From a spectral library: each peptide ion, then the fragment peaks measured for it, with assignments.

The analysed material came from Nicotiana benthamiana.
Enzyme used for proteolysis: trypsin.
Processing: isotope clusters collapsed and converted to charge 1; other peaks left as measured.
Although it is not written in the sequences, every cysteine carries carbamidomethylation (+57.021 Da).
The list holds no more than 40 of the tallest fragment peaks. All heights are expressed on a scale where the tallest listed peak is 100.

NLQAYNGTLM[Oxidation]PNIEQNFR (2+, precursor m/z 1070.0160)
101.071 <15> (imm Q)
175.119 <4> (y1)
200.103 <6> (int(QA))
200.139 <12> (a2)
228.134 <9> (b2)
322.187 <4> (y2)
339.166 <3> (b3-NH3)
341.182 <5>
356.193 <22> (b3)
410.203 <3> (b4-NH3)
427.230 <24> (b4)
436.230 <5> (y3)
564.289 <10> (y4)
573.267 <4> (b5-NH3)
590.292 <4> (b5)
693.331 <16> (y5)
806.414 <4> (y6)
958.464 <3> (b9-NH3)
1000.484 <4> (y8-NH3)
1017.510 <100> (y8)
1100.548 <10> (y9-CH4SO)
1105.500 <4> (b10-NH3)
1164.546 <25> (y9)
1213.632 <7> (y10-CH4SO)
1277.630 <12> (y10)
1314.682 <3> (y11-CH4SO)
1371.701 <10> (y12-CH4SO)
1378.678 <7> (y11)
1435.699 <17> (y12)
1485.734 <15> (y13-CH4SO)
1549.744 <5> (y13)
1550.732 <20>
1649.798 <7>
1712.808 <4> (y14)
1713.797 <16>
1719.834 <7> (y15-CH4SO)
1783.834 <11> (y15)
1894.880 <4> (y16-NH3)
2058.005 <3>
2075.021 <9>
Reliability: secure